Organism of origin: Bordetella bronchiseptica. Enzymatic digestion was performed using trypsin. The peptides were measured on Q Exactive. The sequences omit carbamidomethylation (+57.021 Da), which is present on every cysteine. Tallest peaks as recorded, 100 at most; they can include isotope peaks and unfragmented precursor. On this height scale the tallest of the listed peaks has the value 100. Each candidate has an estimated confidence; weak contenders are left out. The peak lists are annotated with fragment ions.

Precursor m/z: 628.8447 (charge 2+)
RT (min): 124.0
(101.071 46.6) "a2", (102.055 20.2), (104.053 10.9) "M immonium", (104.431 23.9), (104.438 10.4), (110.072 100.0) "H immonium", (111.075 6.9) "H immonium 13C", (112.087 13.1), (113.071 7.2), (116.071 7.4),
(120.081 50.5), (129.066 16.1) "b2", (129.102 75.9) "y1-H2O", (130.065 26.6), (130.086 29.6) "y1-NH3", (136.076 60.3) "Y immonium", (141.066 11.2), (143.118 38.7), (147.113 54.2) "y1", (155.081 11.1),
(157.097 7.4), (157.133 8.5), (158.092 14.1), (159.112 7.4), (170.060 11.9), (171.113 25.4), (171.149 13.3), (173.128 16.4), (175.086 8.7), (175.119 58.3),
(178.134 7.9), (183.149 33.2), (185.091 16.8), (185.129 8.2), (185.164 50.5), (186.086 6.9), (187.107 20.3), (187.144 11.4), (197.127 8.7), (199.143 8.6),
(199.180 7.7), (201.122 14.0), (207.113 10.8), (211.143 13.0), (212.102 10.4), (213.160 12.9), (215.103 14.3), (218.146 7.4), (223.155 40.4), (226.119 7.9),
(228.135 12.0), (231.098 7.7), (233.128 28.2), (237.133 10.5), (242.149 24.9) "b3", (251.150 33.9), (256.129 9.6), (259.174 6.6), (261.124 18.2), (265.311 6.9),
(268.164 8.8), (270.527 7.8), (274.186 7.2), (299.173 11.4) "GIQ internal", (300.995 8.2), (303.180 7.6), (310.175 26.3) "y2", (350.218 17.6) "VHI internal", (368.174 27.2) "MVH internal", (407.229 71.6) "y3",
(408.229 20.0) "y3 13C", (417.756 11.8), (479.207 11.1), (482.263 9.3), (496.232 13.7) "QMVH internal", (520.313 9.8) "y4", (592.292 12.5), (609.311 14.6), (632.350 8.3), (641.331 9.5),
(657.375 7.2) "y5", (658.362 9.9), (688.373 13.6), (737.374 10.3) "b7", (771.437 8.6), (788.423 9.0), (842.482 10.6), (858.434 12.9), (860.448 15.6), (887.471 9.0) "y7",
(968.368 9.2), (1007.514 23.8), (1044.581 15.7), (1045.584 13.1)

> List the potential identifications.
AGIQMVHIPYK (0.99)

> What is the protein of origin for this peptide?
Tripartite tricarboxylate transporter family receptor (L490_0864, A0ABR4RHD8), residues 186 to 196.

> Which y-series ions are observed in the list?
y1, y2, y3, y4, y5 and y7.

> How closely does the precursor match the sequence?
Calculated m/z 628.8446 implies an error of +0.1 ppm.